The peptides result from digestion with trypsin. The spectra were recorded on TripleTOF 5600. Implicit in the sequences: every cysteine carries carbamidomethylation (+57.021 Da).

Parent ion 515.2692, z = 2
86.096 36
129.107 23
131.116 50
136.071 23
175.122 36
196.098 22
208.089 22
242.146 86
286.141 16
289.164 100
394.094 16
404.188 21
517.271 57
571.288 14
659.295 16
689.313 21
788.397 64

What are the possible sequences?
{"LQVGDLDNR": "99%"}

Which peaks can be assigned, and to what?
y2 (289.164) | b2 (242.146) | y7 (788.397) | y4 (517.271) | immonium L/I (86.096) | y1 (175.122) | y3 (404.188) | y6 (689.313) | internal GDL (286.141)

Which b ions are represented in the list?
b2.

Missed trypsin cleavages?
None present.